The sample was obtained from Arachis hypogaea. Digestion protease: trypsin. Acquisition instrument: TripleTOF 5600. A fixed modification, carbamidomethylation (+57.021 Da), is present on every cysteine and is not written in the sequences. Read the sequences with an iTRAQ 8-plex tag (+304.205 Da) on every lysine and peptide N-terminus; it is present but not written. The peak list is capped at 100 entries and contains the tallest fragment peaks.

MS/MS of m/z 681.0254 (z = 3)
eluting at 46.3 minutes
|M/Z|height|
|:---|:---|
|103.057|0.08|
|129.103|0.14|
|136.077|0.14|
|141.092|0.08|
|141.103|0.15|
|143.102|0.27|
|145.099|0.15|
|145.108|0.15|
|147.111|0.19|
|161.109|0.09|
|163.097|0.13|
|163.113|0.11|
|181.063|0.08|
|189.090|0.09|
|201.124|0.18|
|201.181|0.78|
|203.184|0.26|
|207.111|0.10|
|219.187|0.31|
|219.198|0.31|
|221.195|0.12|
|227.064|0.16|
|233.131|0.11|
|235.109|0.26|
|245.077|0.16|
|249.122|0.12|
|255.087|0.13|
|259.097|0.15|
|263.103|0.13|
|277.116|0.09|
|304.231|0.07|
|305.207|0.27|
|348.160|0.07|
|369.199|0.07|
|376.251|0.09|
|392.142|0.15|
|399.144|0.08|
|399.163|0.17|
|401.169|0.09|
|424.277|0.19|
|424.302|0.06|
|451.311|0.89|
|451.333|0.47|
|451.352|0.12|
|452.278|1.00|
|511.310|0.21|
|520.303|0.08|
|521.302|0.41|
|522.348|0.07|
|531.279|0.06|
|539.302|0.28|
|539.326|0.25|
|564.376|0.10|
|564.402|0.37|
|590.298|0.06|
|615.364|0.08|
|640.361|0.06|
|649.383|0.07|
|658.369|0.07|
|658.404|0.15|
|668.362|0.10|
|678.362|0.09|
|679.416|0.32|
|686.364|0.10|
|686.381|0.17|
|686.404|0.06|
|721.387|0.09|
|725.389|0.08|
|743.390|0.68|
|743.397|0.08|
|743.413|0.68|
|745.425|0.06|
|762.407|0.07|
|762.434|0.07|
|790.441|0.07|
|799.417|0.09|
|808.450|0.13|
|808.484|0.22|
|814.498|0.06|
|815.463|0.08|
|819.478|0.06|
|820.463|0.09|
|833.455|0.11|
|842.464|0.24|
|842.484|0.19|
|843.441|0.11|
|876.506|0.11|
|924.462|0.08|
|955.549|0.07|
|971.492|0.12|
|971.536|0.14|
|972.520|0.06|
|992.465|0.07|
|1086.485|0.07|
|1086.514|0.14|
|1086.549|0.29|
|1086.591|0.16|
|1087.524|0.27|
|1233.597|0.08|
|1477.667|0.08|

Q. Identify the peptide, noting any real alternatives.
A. FSFGVEDFEDLK
How sure: confident, 99%

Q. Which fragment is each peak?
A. [(451.311, "y1"), (564.402, "y2"), (679.416, "y3"), (808.484, "y4"), (955.549, "y5"), (678.362, "y9++"), (452.278, "b1"), (539.302, "b2"), (686.381, "b3"), (743.397, "b4"), (842.464, "b5"), (971.492, "b6"), (1086.549, "b7"), (1233.597, "b8"), (1477.667, "b10"), (790.441, "y4-H2O"), (521.302, "b2-H2O"), (668.362, "b3-H2O"), (725.389, "b4-H2O"), (424.277, "a1"), (511.310, "a2"), (658.369, "a3"), (392.142, "int EDF")]

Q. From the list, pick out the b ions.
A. b1, b2, b3, b4, b5, b6, b7, b8 and b10.

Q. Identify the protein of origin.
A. plant cystathionine gamma-synthase (Ahy_A10g047649, A0A445B325), residues 575 to 586; the same sequence is also encoded elsewhere (other genes: 3).